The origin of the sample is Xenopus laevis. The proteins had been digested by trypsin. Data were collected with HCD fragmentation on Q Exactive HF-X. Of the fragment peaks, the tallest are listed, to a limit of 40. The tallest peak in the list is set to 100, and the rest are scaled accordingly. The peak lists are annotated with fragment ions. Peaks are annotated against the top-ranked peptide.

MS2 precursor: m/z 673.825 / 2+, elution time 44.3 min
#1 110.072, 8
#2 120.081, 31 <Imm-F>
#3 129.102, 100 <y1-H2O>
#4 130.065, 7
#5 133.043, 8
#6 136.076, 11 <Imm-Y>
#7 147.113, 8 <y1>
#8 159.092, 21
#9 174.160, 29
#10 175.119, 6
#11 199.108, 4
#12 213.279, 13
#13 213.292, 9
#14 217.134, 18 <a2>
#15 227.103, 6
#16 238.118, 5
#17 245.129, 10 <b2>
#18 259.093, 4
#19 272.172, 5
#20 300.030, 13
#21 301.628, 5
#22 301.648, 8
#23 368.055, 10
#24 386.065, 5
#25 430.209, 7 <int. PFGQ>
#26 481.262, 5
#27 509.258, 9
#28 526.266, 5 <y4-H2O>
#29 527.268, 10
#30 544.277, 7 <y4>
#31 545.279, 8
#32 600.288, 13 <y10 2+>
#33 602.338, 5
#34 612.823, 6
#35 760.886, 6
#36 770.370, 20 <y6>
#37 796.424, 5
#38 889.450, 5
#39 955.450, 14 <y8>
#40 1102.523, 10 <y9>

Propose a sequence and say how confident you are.
FPFGQPEFSYK
Reliability: 99%